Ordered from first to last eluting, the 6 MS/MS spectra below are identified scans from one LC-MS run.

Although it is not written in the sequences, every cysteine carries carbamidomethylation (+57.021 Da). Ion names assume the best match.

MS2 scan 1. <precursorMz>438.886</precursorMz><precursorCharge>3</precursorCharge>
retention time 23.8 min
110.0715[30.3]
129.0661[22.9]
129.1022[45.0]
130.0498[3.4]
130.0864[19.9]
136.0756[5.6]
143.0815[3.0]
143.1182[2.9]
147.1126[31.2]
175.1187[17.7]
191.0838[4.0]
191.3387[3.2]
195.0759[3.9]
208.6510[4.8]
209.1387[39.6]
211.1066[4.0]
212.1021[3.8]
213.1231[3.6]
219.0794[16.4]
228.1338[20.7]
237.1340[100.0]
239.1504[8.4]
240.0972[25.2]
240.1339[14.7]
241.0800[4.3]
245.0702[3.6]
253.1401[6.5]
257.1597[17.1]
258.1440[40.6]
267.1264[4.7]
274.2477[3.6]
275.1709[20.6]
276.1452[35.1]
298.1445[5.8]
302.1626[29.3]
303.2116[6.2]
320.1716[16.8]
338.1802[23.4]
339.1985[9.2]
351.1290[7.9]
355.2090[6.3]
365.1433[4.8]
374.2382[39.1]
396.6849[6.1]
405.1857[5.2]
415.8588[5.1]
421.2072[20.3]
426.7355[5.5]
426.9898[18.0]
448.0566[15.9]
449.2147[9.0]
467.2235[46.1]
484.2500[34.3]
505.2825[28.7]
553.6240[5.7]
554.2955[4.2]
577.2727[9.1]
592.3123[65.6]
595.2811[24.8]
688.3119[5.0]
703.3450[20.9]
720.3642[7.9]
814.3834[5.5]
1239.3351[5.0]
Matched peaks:
147.1126 → y1+
275.1709 → y2+
374.2382 → y3+
505.2825 → y4+
253.1401 → y4++
592.3123 → y5+
720.3642 → y6+
237.1340 → b2+
338.1802 → b3+
467.2235 → b4+
595.2811 → b5+
298.1445 → b5++
129.1022 → y1-H2O+
130.0864 → y1-NH3+
257.1597 → y2-H2O+
258.1440 → y2-NH3+
703.3450 → y6-NH3+
320.1716 → b3-H2O+
449.2147 → b4-H2O+
577.2727 → b5-H2O+
396.6849 → b7-H2O++
209.1387 → a2+
191.0838 → int. SM-CO
219.0794 → int. SM
228.1338 → int. VQ
110.0715 → imm(H)
Possible peptides:
#1 HVTEQQSMVQK (prob. 99%)
PTMs: none
Organism: Homo sapiens

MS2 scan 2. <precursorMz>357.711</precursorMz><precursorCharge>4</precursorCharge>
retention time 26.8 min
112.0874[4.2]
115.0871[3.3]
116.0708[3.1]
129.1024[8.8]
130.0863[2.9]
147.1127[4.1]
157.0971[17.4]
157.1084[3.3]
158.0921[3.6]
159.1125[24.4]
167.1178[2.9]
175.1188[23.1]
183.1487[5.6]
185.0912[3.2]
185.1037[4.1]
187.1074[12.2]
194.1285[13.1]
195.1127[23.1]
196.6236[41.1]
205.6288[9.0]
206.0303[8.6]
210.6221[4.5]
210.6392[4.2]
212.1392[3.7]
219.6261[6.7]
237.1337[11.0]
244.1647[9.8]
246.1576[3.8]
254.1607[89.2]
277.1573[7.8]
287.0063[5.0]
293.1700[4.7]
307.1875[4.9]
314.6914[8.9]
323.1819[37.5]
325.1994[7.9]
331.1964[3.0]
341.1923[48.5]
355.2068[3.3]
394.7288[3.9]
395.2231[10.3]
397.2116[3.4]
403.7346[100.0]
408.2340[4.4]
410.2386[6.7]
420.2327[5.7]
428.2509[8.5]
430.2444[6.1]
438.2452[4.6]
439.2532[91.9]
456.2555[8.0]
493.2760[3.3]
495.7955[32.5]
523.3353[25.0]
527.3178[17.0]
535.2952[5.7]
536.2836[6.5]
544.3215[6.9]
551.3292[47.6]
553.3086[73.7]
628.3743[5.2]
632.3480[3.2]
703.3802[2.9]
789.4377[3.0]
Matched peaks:
175.1188 → y1+
456.2555 → y4+
553.3086 → y5+
277.1573 → y5++
355.2068 → y6++
403.7346 → y7++
439.2532 → y8++
293.1700 → y8+++
495.7955 → y9++
544.3215 → y10++
254.1607 → b2+
341.1923 → b3+
438.2452 → b4+
219.6261 → b4++
551.3292 → b5+
157.1084 → y1-H2O+
158.0921 → y1-NH3+
535.2952 → y5-H2O+
536.2836 → y5-NH3+
789.4377 → y7-NH3+
394.7288 → y7-H2O++
395.2231 → y7-NH3++
430.2444 → y8-H2O++
237.1337 → b2-NH3+
323.1819 → b3-H2O+
420.2327 → b4-H2O+
210.6221 → b4-H2O++
523.3353 → a5+
157.0971 → int. PS-CO
167.1178 → int. PP-CO
185.0912 → int. PS
195.1127 → int. PP
325.1994 → int. APR
632.3480 → int. PRPPPS
112.0874 → imm(R-NH3)
Possible peptides:
#1 RPSPLAPRPPPSR (prob. 99%)
PTMs: none
Organism: Homo sapiens

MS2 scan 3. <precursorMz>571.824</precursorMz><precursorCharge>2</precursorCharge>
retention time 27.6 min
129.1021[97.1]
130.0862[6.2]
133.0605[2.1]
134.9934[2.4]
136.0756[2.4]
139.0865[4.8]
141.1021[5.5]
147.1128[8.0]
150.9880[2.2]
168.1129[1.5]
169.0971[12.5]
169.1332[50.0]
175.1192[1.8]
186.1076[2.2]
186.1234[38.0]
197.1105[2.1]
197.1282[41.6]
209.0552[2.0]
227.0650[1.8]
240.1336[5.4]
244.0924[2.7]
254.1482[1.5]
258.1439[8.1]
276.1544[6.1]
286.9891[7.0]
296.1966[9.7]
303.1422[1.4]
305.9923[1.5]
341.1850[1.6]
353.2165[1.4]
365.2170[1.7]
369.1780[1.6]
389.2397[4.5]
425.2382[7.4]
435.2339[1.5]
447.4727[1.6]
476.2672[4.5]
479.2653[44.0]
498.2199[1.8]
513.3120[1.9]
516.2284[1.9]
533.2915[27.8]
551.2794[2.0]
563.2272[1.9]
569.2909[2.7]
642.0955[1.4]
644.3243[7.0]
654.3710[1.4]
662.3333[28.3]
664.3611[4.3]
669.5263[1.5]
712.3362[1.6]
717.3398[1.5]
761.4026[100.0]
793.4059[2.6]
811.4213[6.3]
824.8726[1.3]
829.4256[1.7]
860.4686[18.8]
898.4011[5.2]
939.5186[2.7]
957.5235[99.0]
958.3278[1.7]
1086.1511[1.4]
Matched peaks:
147.1128 → y1+
276.1544 → y2+
389.2397 → y3+
476.2672 → y4+
533.2915 → y5+
662.3333 → y6+
761.4026 → y7+
860.4686 → y8+
957.5235 → y9+
479.2653 → y9++
186.1234 → b2+
129.1021 → y1-H2O+
130.0862 → y1-NH3+
258.1439 → y2-H2O+
644.3243 → y6-H2O+
939.5186 → y9-H2O+
168.1129 → b2-H2O+
169.0971 → b2-NH3+
365.2170 → b4-NH3+
169.1332 → int. PV-CO
197.1282 → int. PV
296.1966 → int. PVV
425.2382 → int. PVVE
569.2909 → int. PVVEGS
Possible peptides:
#1 GKPVVEGSLEK (prob. 99%)
PTMs: none
Organism: Homo sapiens

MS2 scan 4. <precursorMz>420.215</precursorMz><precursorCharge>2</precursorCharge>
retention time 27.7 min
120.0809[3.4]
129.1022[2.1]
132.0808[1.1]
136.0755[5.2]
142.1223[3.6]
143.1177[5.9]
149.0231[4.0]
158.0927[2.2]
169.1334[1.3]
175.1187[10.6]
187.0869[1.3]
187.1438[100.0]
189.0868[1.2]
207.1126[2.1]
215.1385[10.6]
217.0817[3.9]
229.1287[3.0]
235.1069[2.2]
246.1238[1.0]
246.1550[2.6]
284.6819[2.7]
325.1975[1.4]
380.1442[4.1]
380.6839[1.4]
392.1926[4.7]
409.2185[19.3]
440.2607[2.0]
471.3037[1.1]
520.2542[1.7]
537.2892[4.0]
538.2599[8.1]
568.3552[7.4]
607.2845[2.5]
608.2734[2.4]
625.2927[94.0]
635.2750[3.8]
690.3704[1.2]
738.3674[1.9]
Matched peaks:
175.1187 → y1+
246.1550 → y2+
409.2185 → y3+
538.2599 → y4+
625.2927 → y5+
215.1385 → b2+
158.0927 → y1-NH3+
229.1287 → y2-NH3+
392.1926 → y3-NH3+
520.2542 → y4-H2O+
607.2845 → y5-H2O+
187.1438 → a2+
189.0868 → int. SE-CO
207.1126 → int. YA-CO
217.0817 → int. SE
235.1069 → int. YA
380.1442 → int. SEY
136.0755 → imm(Y)
Possible peptides:
#1 TLSEYAR (prob. 99%)
PTMs: none

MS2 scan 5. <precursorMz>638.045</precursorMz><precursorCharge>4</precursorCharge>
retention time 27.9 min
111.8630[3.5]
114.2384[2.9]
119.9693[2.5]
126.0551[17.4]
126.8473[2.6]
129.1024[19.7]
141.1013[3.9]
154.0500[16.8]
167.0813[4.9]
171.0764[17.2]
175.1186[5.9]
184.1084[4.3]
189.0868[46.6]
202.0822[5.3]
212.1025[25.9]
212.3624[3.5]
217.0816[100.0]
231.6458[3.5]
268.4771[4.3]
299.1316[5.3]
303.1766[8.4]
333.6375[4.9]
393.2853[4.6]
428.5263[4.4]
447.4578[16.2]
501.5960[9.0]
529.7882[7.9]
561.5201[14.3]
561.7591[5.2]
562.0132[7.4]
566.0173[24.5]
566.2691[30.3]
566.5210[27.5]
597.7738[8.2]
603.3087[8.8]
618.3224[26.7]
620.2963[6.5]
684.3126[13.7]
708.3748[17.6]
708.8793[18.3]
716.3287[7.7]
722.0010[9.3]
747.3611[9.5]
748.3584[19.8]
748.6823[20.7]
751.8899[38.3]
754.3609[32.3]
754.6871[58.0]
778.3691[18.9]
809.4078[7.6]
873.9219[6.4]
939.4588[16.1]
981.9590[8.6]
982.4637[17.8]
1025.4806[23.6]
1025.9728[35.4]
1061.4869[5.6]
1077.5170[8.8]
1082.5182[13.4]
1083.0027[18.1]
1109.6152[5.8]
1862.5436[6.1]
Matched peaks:
175.1186 → y1+
303.1766 → y2+
618.3224 → y5+
747.3611 → y6+
1077.5170 → y9+
603.3087 → y10++
708.3748 → y12++
751.8899 → y13++
501.5960 → y13+++
809.4078 → y14++
873.9219 → y15++
981.9590 → y17++
1025.4806 → y18++
1082.5182 → y19++
722.0010 → y19+++
754.3609 → y20+++
566.0173 → y20++++
217.0816 → b2+
189.0868 → a2+
184.1084 → int. PN-CO
202.0822 → int. NS
212.1025 → int. PN
566.2691 → y20++++ isotope
566.5210 → y20++++ 2nd isotope
708.8793 → y12++ isotope
748.3584 → y6+ isotope
982.4637 → y17++ isotope
Possible peptides:
#1 SEAPNSSEEDSPIKSDKESVEQR at M+1 (prob. 90%)
PTMs: none
Organism: Homo sapiens

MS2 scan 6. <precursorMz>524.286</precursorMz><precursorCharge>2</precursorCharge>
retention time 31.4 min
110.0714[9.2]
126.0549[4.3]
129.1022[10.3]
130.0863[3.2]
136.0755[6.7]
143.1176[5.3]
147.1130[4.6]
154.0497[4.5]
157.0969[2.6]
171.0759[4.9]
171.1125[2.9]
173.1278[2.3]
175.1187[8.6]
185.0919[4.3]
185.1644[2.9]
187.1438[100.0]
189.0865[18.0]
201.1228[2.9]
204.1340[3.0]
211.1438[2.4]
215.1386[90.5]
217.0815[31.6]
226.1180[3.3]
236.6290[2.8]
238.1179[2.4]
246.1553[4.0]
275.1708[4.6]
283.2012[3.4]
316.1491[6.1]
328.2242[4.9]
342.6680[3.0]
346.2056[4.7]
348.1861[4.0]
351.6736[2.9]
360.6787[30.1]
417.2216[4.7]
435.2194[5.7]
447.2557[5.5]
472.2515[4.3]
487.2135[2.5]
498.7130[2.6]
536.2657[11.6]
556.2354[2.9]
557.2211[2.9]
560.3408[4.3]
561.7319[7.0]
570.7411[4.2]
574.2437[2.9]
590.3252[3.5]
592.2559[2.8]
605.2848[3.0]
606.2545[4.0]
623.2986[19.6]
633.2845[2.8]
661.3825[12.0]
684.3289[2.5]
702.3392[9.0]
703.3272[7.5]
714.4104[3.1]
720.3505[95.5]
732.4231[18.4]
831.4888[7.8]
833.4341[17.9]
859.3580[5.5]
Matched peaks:
147.1130 → y1+
348.1861 → y3+
435.2194 → y4+
536.2657 → y5+
623.2986 → y6+
720.3505 → y7+
360.6787 → y7++
833.4341 → y8+
417.2216 → y8++
215.1386 → b2+
328.2242 → b3+
129.1022 → y1-H2O+
130.0863 → y1-NH3+
605.2848 → y6-H2O+
702.3392 → y7-H2O+
703.3272 → y7-NH3+
351.6736 → y7-H2O++
187.1438 → a2+
157.0969 → int. PS-CO
171.0759 → int. ST-H2O
185.0919 → int. PS
189.0865 → int. ST
211.1438 → int. LP
487.2135 → int. PSTSN
574.2437 → int. PSTSNS
Possible peptides:
#1 TLLPSTSNSK (prob. 99%)
PTMs: none
Organism: Homo sapiens

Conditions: organism=Homo sapiens. Digestion enzyme: trypsin. Tandem mass spectra were obtained by HCD.